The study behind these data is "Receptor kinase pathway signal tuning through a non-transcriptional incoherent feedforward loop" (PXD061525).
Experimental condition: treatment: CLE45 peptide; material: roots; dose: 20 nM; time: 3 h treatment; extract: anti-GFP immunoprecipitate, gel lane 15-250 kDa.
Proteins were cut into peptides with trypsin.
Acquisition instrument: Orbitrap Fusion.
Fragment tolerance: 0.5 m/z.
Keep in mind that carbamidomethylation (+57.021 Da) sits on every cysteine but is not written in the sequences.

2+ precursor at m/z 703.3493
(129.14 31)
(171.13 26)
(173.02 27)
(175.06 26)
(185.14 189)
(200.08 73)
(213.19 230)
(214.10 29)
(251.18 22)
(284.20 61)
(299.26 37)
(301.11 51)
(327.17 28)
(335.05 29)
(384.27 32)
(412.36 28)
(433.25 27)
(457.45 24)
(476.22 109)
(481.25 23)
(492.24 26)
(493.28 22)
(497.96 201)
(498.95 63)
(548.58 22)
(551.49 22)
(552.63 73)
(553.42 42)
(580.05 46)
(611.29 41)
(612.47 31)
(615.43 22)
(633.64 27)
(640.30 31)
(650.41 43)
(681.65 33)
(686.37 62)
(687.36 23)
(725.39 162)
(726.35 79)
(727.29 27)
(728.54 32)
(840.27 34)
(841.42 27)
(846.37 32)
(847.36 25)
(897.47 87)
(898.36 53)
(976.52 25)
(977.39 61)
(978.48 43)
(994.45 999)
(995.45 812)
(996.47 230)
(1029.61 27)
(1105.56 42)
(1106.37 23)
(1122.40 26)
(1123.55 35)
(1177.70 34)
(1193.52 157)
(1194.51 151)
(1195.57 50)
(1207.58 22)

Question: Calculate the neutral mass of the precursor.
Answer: Mass (neutral) 1404.684 Da, computed as (m/z − 1.00728) × 2.

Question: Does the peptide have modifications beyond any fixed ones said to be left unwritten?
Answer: Modifications to report: none.

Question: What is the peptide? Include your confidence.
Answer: LVAQPGDNLYCR (99%)

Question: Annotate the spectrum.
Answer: [(994.45, "y8"), (213.19, "b2"), (497.96, "y8(2+)"), (185.14, "a2"), (725.39, "y5"), (1193.52, "y10"), (897.47, "y7"), (726.35, "y5 iso1"), (284.20, "b3"), (977.39, "y8-NH3"), (898.36, "y7 iso1"), (978.48, "y8-NH3 iso1"), (1105.56, "y9-NH3"), (611.29, "y4"), (384.27, "a4"), (335.05, "y2"), (412.36, "b4"), (175.06, "y1"), (492.24, "b5-NH3"), (976.52, "y8-H2O"), (1106.37, "y9-NH3 iso1")]

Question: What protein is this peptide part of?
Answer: Ribosomal RNA small subunit methyltransferase (DIM1A, O22268), residues 161 to 172.

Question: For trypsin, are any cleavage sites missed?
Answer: No missed cleavages.

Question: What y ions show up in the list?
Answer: y1, y2, y4, y5, y7, y8 and y10.